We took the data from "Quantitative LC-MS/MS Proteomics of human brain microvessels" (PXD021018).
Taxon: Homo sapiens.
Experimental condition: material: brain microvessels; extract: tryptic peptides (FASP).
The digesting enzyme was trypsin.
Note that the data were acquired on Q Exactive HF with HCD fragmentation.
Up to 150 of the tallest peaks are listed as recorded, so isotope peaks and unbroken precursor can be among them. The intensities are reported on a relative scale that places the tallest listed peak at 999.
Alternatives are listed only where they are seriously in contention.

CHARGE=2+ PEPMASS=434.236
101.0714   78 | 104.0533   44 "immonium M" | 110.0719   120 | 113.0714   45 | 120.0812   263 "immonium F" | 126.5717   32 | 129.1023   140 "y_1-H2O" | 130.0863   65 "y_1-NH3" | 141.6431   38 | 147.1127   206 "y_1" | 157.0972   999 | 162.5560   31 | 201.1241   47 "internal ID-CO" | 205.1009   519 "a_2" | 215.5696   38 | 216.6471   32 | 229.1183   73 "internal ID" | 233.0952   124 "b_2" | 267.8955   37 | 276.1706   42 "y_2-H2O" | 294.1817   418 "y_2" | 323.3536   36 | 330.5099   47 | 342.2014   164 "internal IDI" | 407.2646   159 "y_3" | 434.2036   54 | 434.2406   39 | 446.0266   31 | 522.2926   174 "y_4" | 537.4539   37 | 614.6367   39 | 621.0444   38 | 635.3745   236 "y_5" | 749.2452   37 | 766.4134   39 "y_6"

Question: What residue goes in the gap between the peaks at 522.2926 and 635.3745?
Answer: They sit 113.0819 apart, and that matches leucine or isoleucine (L/I) (residue mass 113.0841).

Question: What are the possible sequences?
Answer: TMIDIFK 0.99

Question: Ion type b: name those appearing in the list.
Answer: b2.

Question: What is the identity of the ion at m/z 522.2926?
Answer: m/z 522.2926 is due to y_4, that is, the last 4 residues (DIFK), charge 1+.

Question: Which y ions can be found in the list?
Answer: y1, y2, y3, y4, y5 and y6.